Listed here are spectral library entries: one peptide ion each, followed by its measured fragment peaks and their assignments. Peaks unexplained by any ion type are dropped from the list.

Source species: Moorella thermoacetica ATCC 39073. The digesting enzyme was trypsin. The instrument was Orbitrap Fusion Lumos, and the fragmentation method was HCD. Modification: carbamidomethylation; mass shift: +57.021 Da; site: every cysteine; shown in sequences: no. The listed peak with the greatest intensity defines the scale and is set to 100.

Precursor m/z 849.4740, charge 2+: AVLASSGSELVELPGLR
143.118 40 a2
157.134 17 LA-CO internal
171.113 47 b2
175.119 59 y1
185.129 15 LA internal
284.198 56 b3
425.251 21 y4-NH3
442.279 75 y4
555.361 44 y5
684.411 53 y6
783.476 55 y7
896.560 40 y8
1025.604 28 y9
1112.636 36 y10
1169.654 65 y11
1256.686 75 b13
1343.713 100 y13
1414.759 50 y14
Estimated confidence: confident

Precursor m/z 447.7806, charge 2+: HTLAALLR
110.072 35 imm. H
175.119 47 y1
239.114 38 b2
438.777 77 precursor-H2O(2+)
543.362 37 y5
656.446 96 y6
757.496 100 y7
Estimated confidence: confident

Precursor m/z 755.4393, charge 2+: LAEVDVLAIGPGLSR
157.134 19 a2
175.119 17 y1
185.129 35 b2
201.123 10 LS internal
300.156 10 AEV internal
314.171 36 b3
399.225 10 DVLA internal
415.180 11 AEVD internal
528.267 19 b5
529.311 28 y5
569.307 14 y6-NH3
586.332 100 y6
627.336 12 b6
699.416 56 y7
770.454 85 y8
883.537 87 y9
982.605 35 y10
1097.635 67 y11
1196.702 24 y12
1325.735 10 y13
Estimated confidence: confident

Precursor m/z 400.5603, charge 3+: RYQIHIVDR
110.072 77 imm. H
136.076 29 imm. Y
157.110 19 y1-H2O
158.093 21 y1-NH3
175.119 100 y1
311.181 24 y5-H2O(2+)
389.213 36 y3
448.230 34 b3
502.299 54 y4
533.321 56 a4
561.315 42 b4
639.357 17 y5
Estimated confidence: confident

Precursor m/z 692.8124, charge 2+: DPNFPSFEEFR
120.081 10 imm. F
175.119 15 y1
185.092 9 a2
213.087 10 b2
322.188 8 y2
327.130 17 b3
446.205 8 NFPS internal
814.373 14 y6
911.426 100 y7
1058.497 17 y8
1172.541 9 y9
Estimated confidence: confident

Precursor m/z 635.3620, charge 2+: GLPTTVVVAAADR
143.118 18 a2
171.113 20 b2
175.119 23 y1
199.108 20 PT internal
282.145 24 PTT-H2O internal
300.157 11 PTT internal
399.224 20 PTTV internal
432.221 15 y4
498.292 10 PTTVV internal
503.257 33 y5
550.310 25 y11(2+)
602.327 63 y6
701.395 100 y7
800.464 48 y8
901.511 67 y9
1002.559 39 y10
1099.612 27 y11
Estimated confidence: confident